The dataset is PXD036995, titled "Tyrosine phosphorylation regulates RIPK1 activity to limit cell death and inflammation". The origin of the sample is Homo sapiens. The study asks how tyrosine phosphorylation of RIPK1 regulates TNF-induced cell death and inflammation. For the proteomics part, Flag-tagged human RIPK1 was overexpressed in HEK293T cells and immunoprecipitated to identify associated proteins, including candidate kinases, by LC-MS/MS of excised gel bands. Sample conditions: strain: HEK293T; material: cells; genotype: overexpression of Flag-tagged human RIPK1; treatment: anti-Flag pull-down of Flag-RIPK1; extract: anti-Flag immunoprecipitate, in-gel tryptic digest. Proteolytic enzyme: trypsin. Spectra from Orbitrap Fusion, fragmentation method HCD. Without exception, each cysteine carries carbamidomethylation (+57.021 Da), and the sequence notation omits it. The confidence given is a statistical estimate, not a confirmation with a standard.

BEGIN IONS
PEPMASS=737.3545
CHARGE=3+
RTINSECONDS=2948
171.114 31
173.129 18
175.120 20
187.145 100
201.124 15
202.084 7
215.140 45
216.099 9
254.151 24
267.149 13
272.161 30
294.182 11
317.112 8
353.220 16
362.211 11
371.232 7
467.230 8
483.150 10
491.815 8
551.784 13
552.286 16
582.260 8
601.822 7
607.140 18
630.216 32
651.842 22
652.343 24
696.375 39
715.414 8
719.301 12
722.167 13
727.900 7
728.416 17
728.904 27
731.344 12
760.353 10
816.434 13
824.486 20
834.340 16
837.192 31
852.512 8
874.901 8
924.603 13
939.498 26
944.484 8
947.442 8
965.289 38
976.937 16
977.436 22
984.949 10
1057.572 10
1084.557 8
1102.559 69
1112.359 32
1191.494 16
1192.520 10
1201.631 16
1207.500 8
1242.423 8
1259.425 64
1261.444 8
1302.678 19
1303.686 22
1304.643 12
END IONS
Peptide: unknown
Measured neutral mass: 2209.042 Da